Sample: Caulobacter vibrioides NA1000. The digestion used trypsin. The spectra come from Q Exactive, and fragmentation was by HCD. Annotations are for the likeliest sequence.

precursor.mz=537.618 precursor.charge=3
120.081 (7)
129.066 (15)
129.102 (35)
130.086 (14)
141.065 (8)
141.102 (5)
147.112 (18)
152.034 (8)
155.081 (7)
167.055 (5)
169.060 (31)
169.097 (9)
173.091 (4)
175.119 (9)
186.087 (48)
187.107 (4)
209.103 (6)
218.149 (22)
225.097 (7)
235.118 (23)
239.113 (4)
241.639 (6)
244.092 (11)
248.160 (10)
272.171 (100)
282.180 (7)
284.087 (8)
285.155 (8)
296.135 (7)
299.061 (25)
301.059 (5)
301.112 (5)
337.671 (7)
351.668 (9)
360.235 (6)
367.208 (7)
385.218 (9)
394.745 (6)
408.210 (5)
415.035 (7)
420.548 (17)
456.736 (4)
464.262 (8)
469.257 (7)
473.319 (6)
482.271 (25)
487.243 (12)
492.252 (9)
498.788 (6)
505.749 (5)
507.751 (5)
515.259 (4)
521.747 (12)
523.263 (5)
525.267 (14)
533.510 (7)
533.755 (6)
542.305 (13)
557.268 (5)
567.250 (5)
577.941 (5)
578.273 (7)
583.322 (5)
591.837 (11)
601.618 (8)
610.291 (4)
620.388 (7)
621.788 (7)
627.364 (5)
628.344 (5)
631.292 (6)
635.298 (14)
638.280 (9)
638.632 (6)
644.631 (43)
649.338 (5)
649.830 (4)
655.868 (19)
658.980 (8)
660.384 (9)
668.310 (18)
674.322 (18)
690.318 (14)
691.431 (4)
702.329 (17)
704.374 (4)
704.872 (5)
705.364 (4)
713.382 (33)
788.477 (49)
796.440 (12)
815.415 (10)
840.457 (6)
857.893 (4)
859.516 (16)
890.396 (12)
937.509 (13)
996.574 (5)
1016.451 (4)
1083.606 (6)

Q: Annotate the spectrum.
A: y1 147.112; y3 360.235; y4 473.319; y5 620.388; y6 691.431; y7 788.477; y7++ 394.745; y8 859.516; y9 996.574; y9++ 498.788; y10 1083.606; y10++ 542.305; y11++ 591.837; y12++ 627.364; y13++ 655.868; y14++ 713.382; b2 186.087; b3 301.112; y1-H2O 129.102; y1-NH3 130.086; y11-NH3++ 583.322; y14-H2O++ 704.374; y14-NH3++ 704.872; b2-NH3 169.060; b3-NH3 284.087; internal DGA 244.092; internal SHA 296.135; immonium F 120.081

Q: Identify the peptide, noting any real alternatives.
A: GQDGAVSHAPAFLGRK
ID confidence: 99%
Also possible: none

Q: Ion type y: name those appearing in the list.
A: y1, y3, y4, y5, y6, y7, y8, y9, y10, y11, y12, y13 and y14.

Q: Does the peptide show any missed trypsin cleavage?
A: 1 missed: after R15.

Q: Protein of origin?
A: DUF4167 domain-containing protein (CCNA_00920, A0A0H3C6N5), residues 302 to 317.